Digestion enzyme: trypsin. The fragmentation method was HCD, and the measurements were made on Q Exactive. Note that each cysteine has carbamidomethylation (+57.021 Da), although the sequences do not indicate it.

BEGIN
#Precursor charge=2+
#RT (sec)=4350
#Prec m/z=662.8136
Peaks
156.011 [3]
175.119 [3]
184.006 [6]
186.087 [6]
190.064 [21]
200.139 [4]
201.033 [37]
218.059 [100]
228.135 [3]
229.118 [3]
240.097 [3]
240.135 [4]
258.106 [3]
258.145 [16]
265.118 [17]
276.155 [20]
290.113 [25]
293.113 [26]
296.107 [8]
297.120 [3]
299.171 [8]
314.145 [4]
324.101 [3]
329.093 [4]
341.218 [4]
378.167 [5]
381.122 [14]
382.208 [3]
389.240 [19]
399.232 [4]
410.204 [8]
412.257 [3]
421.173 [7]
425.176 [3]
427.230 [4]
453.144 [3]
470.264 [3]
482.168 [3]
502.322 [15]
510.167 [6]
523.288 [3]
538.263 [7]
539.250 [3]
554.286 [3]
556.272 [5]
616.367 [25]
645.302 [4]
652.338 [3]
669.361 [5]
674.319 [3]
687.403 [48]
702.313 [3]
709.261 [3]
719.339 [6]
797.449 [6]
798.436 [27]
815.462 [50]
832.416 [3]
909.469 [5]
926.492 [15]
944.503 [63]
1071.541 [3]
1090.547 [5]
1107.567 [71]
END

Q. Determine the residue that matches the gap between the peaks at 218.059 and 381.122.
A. A residue mass of 163.063, that of tyrosine (Y), matches the observed gap of 163.063.

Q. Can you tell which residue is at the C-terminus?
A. K (lysine).

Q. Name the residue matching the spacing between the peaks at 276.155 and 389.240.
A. The gap is 113.085, which matches leucine or isoleucine (L/I), residue mass 113.084.

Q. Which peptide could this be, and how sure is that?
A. GCYEQANLLEK (99%)

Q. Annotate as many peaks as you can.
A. 186.087 internal AN, 190.064 a2, 200.139 internal NL-CO, 218.059 b2, 228.135 internal NL, 240.097 internal EQ-H2O, 258.106 internal EQ, 258.145 y2-H2O, 265.118 internal YE-CO, 276.155 y2, 293.113 internal YE, 296.107 internal CY-CO, 299.171 internal ANL, 314.145 internal QAN, 324.101 internal CY, 341.218 internal NLL, 381.122 b3, 389.240 y3, 399.232 y7-H2O 2+, 412.257 internal ANLL, 421.173 internal YEQ, 427.230 internal QANL, 453.144 internal CYE, 470.264 internal NLLE, 482.168 a4, 502.322 y4, 510.167 b4, 554.286 y9 2+, 616.367 y5, 687.403 y6, 709.261 b6, 797.449 y7-H2O, 798.436 y7-NH3, 815.462 y7, 926.492 y8-H2O, 944.503 y8, 1090.547 y9-NH3, 1107.567 y9

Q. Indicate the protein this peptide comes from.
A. NADH-quinone oxidoreductase subunit F (nuoF, O66841), residues 356 to 366.